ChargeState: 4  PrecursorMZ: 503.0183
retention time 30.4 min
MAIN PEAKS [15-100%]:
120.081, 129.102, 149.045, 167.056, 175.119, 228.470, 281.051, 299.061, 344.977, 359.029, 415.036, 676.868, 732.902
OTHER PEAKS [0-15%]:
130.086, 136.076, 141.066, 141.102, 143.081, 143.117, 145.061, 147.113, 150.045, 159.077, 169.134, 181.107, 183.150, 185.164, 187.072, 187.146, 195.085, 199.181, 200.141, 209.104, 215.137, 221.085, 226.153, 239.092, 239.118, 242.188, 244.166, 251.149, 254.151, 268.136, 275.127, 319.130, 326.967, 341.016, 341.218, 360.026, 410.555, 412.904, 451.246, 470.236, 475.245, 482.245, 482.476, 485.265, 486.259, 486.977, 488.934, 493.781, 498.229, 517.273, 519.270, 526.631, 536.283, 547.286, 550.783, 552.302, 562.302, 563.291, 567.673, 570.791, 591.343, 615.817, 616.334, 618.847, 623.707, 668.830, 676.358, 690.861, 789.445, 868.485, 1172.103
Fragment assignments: y1 (175.119) | y8++ (493.781) | y9++ (562.302) | y10++ (618.847) | y10+++ (412.904) | y11++ (676.358) | y11+++ (451.246) | y12++ (732.902) | y12+++ (488.934) | y13++ (789.445) | y13+++ (526.631) | y15++ (868.485) | b2 (145.061) | y8-NH3++ (485.265)
Peptide: SGEGTLLDLHQQKEAARR
How sure: secure
Modified residues: none | Molecular formula: C83H141N29O29 | Calculated monoisotopic mass: 2008.0450 Da | Precursor error: -0.5 ppm | Share of listed intensity explained: 15% | Cleavages seen: 9 of 17 | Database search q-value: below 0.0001 | Neutral mass: 2008.044 Da | Residues the ladder does not order: S1-G2, G4-T5, Q11-R17

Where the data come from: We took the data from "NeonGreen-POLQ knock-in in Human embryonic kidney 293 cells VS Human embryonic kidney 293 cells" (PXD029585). Organism of origin: Homo sapiens. The proteins underwent trypsin digestion. Spectra from Orbitrap Exploris 480, fragmentation method HCD.